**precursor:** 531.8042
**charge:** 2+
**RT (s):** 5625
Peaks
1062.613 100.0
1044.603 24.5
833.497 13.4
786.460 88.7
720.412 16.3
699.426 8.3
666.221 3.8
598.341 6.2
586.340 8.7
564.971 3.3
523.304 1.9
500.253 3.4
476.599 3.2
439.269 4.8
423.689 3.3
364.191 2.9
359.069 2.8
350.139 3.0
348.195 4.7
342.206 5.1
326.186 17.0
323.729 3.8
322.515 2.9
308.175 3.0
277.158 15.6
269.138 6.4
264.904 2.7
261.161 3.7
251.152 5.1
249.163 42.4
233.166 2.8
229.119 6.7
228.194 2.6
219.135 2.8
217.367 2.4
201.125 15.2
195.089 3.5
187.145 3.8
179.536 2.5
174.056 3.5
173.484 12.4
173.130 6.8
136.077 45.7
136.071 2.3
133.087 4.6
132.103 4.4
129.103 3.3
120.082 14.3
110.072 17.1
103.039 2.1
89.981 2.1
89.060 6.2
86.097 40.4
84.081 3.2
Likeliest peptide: YLSLFIHGL
ID confidence: 0.99
Also possible: -
Chemical formula: C53H79N11O12; Theoretical neutral mass: 1061.5910 Da; Precursor mass error: +2.7 ppm; Cleavages seen: 6 of 8; Protein match: DmX-like protein 1 (DMXL1, Q9Y485); Location: 2327-2335; Observed mass: 1061.594 Da; Order not fixed by the main ion series: Y1-L2, H7-G8
Fragment annotation:
86.097	immonium L/I
110.072	immonium H
120.082	immonium F
132.103	y1
136.077	immonium Y
173.130	internal-LS-CO
195.089	internal-HG
201.125	internal-LS
233.166	internal-LF-CO
249.163	a2
251.152	internal-IH
261.161	internal-LF
277.158	b2
308.175	y3-H2O
326.186	y3
348.195	internal-SLF
364.191	b3
439.269	y4
586.340	y5
699.426	y6
786.460	y7
1062.613	p

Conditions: Species of origin: Homo sapiens. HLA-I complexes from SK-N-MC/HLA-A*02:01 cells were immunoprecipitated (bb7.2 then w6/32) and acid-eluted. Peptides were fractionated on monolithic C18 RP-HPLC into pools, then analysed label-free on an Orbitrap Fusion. The sample: run type: fraction series; strain: SK-N-MC expressing HLA-A*02:01; material: cells; health: Ewing sarcoma; treatment: untreated; extract: HLA class I peptides (bb7.2 immunoprecipitation); fraction: 5. Keep in mind that nobody digested this sample with a protease before measuring it. Acquisition was done on Orbitrap Fusion.